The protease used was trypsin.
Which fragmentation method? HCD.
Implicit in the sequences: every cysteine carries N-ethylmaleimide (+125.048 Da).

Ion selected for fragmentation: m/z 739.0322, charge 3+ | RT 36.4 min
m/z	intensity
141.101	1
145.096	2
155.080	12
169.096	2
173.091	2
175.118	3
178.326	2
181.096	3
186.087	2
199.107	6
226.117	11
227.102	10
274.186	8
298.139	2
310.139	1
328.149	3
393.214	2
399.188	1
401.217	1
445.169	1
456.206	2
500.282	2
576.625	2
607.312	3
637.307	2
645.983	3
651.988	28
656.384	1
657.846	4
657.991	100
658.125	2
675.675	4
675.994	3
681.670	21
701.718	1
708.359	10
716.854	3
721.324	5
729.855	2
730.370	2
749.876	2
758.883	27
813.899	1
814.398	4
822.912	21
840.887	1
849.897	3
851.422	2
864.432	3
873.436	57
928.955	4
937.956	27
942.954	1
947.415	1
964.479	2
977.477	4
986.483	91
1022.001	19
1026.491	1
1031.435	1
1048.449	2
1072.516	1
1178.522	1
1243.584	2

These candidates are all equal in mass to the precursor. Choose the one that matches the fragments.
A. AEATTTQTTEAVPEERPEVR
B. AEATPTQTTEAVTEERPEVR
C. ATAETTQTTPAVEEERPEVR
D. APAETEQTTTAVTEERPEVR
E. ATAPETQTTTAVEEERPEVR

E
Matched b and y ion counts: 6 for A, 11 for B, 10 for C, 8 for D and 15 for E.

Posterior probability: 0.99
Peak annotations: internal AP-CO at 141.10; a2 at 145.10; b2-H2O at 155.08; internal AP at 169.10; b2 at 173.09; y1 at 175.12; internal PE-CO at 199.11; b3-H2O at 226.12; internal PE at 227.10; y2 at 274.19; internal APE at 298.14; internal PET-H2O at 310.14; internal PET at 328.15; y6++ at 393.21; internal TAPE at 399.19; internal PETQ at 456.21; y4 at 500.28; y10++ at 607.31; y5 at 656.38; y17+++ at 657.99; y18+++ at 681.67; y12++ at 708.36; y13-H2O++ at 749.88; y13++ at 758.88; y14-H2O++ at 813.90; y14-NH3++ at 814.40; y14++ at 822.91; b16-NH3++ at 849.90; y15-H2O++ at 864.43; y15++ at 873.44; y16-H2O++ at 928.96; y16++ at 937.96; y17-H2O++ at 977.48; y17++ at 986.48; y18++ at 1022.00; y8-NH3 at 1026.49; y19++ at 1072.52